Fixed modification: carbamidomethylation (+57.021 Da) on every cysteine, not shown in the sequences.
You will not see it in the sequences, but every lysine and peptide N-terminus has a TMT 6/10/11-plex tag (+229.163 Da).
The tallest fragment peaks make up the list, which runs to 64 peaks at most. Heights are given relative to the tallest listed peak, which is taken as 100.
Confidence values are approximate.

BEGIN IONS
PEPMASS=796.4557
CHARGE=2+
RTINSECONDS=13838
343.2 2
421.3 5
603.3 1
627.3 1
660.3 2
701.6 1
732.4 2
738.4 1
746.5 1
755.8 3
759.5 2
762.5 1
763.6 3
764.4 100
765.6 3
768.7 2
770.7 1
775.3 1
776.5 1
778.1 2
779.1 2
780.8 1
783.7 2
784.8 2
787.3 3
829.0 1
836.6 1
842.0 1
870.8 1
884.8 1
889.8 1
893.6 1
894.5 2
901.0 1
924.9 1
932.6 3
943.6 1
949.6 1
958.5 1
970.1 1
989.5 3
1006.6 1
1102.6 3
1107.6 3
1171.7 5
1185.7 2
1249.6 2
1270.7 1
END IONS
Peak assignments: y3 +VFR at 421.3, y8 at 932.6, y9 +G at 989.5, y10 +L at 1102.6, b9 at 1171.7
Candidate: LM[+15.9949]LGPSVLDVFR
Confidence: fairly confident, 90%
PTMs: oxidation on M2
Precursor error: -2.4 ppm
Explained intensity: 10%
Cleavages seen: 4 of 11
Neutral mass: 1590.897 Da
Termini: one end was not made by the enzyme

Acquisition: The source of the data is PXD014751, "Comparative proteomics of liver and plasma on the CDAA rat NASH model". Taxonomy: Rattus norvegicus. The sample: strain: Han Wistar (RjHan:WI); time: 12 weeks on diet; diet: CDAA and CSAA animals mixed in one TMT plex. Protein cleavage by trypsin. MS instrument: Orbitrap Fusion Lumos | fragmentation: CID. The fragment scans are low resolution (about ±0.5 m/z).